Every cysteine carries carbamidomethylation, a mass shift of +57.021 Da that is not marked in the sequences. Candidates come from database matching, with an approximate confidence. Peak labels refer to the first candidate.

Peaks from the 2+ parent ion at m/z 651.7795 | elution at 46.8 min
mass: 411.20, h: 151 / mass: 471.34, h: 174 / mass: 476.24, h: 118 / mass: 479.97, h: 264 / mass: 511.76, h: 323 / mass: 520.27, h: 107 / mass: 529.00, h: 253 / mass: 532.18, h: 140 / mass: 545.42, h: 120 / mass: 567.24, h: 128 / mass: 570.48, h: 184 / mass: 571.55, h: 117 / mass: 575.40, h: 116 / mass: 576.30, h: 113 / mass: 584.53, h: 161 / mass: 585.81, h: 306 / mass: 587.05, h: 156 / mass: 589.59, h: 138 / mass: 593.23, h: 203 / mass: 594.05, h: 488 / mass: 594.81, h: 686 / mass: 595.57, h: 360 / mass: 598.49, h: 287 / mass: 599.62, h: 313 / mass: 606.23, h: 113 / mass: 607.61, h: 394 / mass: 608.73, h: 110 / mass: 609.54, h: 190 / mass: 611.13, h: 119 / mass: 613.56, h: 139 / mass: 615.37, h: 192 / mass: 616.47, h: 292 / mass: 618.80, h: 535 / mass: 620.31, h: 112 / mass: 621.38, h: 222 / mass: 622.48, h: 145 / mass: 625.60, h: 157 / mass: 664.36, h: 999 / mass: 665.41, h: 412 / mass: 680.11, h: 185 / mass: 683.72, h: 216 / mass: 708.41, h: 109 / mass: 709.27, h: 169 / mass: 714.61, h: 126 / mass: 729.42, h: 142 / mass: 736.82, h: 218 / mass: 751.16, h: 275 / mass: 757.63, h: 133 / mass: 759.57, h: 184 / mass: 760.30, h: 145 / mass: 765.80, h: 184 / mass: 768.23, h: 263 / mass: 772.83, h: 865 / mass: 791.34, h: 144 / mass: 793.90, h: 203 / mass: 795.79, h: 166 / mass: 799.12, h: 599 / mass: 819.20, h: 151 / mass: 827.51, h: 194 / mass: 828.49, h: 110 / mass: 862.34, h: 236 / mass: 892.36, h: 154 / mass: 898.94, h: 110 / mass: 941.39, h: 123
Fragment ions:
  411.20 y4
  476.24 b4
  567.24 y5
  664.36 y6
  665.41 y6 13C
  827.51 y7
  828.49 y7 13C
  892.36 b7
  941.39 y8
Sequences that fit:
- DMDNYPRPSHA: 0.99
Matched intensity: 16%
Backbone bonds with an ion: 5 of 10
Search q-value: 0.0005
Protein: Chorismate synthase (SPCC1223.14, O74413)
Residues: 95-105
Taxon: Schizosaccharomyces pombe
Measured neutral mass: 1301.544 Da
Order taken from the database: D1-D3, P8-A11

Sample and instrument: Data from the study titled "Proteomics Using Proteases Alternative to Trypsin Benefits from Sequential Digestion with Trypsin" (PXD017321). Sample: Schizosaccharomyces pombe OY26. Sample details: strain: oy26; material: whole cell lysate; extract: in-gel digest with AspN. The protease used was Asp-N. Note that the data were acquired on LTQ Orbitrap Elite with CID fragmentation. Low-resolution MS/MS; allow 0.5 m/z on fragment masses.